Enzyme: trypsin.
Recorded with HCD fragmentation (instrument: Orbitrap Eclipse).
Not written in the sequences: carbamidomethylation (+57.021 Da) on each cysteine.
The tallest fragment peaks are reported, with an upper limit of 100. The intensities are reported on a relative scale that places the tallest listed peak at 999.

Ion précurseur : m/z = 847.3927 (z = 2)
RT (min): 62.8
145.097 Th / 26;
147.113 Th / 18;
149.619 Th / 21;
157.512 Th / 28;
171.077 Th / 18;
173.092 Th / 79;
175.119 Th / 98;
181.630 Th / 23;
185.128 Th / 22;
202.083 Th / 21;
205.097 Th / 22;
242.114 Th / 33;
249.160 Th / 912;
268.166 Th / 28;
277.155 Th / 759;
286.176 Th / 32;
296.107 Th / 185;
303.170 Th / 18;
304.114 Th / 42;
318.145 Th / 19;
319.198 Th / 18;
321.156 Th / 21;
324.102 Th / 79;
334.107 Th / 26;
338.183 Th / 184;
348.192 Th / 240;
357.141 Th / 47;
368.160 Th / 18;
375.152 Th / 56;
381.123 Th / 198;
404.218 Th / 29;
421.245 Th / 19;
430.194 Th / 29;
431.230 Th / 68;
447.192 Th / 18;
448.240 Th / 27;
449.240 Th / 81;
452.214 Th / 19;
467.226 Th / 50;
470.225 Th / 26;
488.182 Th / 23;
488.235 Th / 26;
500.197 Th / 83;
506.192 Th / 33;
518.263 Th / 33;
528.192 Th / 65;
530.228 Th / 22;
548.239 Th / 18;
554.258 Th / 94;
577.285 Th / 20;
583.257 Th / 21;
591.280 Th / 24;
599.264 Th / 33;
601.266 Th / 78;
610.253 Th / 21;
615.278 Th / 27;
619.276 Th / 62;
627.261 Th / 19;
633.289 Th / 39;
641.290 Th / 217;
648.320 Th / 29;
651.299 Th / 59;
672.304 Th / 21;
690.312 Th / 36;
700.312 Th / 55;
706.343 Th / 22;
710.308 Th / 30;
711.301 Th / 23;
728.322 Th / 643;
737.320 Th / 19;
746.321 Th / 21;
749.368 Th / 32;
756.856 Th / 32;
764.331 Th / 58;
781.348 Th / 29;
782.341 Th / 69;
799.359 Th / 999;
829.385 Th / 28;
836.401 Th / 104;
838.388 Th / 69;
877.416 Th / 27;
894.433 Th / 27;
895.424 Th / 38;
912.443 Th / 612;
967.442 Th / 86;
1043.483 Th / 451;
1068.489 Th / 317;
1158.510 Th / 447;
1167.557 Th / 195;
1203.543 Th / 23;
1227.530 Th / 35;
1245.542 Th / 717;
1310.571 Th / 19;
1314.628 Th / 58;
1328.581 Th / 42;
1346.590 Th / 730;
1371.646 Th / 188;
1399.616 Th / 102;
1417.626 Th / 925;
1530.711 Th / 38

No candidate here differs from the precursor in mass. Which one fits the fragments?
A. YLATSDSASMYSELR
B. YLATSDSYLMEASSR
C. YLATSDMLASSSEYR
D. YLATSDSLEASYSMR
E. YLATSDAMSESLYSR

Answer: C (YLATSDMLASSSEYR). For the b and y ions, the match counts are 11 for A, 11 for B, 20 for C, 11 for D and 11 for E.

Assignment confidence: high, 99%
Fragment assignments:
145.097,AT-CO internal
173.092,AT internal
175.119,y1
185.128,LA internal
249.160,a2
268.166,LAT-H2O internal
277.155,b2
286.176,LAT internal
304.114,TSD internal
321.156,y2-NH3
334.107,SDM internal
338.183,y2
348.192,b3
375.152,ATSD internal
421.245,a4
431.230,b4-H2O
447.192,SDML internal
449.240,b4
467.226,y3
518.263,b5-H2O
554.258,y4
633.289,b6-H2O
641.290,y5
651.299,b6
700.312,y13-H2O²⁺
710.308,y6-H2O
711.301,y6-NH3
728.322,y6
756.856,y14-H2O²⁺
764.331,b7-H2O
781.348,y7-H2O
782.341,b7
799.359,y7
838.388,precursor-H2O²⁺
877.416,b8-H2O
894.433,y8-H2O
895.424,b8
912.443,y8
1043.483,y9
1158.510,y10
1227.530,y11-H2O
1245.542,y11
1328.581,y12-H2O
1346.590,y12
1399.616,y13-H2O
1417.626,y13
1530.711,y14
Probable second peptide in the scan: CYGFVTMSTAEEATK (2+, m/z 847.88): y1 147.113, y3 319.198, b2 324.102, b3 381.123, y4 448.240, b4 528.192, y5 577.285, b5 627.261, y6 648.320, y7 749.368, y8 836.401, y9 967.442, y10 1068.489, y11 1167.557, y12 1314.628, y13 1371.646